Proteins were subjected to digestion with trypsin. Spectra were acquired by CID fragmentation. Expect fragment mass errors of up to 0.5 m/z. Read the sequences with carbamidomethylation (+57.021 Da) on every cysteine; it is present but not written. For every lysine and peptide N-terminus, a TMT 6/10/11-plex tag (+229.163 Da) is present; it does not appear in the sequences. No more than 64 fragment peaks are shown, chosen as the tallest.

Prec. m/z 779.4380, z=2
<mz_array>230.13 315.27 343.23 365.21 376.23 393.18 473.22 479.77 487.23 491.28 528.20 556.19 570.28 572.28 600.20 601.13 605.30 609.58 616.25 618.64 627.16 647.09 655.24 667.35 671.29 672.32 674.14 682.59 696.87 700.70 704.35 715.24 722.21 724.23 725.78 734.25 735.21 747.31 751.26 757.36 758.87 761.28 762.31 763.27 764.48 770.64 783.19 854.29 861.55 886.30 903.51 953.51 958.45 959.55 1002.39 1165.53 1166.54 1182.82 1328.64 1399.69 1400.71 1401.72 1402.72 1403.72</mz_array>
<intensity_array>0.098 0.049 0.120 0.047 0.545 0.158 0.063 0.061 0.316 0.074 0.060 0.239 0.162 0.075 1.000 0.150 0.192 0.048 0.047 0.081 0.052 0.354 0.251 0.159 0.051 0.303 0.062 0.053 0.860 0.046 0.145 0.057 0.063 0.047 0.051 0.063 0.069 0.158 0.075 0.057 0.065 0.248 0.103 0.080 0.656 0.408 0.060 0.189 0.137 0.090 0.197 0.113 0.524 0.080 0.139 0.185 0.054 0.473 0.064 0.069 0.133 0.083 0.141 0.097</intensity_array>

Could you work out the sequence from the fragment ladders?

A neutral mass of 1556.861 Da follows from the precursor at m/z 779.4380 with charge 2+.

The y ions, taken from the C-terminus, build up from water plus a proton (19.018):
y1 376.23: +357.21 = K(+229.16)
y2 491.28: +115.05 = D
y3 605.30: +114.02 = N
y4 704.35: +99.05 = V
y6 903.51: +199.16 = a gap that fits A + Q (order open)
y7 1002.39: +98.88 = V
Spacing between the final y ion and MH+: 555.48 = tentatively Y + Y, after taking off the terminal +229.16

b fragments, read from the N-terminus, starting with one proton (1.007):
b1 393.18: +392.17 = Y with the terminal +229.16
b2 556.19: +163.01 = Y
b3 655.24: +99.05 = V
b4 783.19: +127.95 = Q
b5 854.29: +71.10 = A
b6 953.51: +99.22 = V
b8 1182.82: +229.31 = a gap that fits D + N, or Q + T (order open)
(MH+ - H2O) less the final b ion: 357.04 = K(+229.16)

The peptide YYVQAVNDK is the match, with a theoretical mass of 1556.860 Da.

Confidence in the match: 99%
Fragment annotation: [(376.23, "y1"), (1182.82, "b8"), (770.64, "precursor-18(2+)"), (655.24, "b3"), (556.19, "b2"), (903.51, "y6"), (605.30, "y3"), (854.29, "b5"), (1165.53, "y8 or b8-17"), (393.18, "b1"), (704.35, "y4"), (1002.39, "y7"), (953.51, "b6"), (886.30, "y6-17"), (491.28, "y2"), (473.22, "y2-18"), (528.20, "a2"), (783.19, "b4"), (757.36, "y5-18"), (627.16, "a3"), (365.21, "a1")]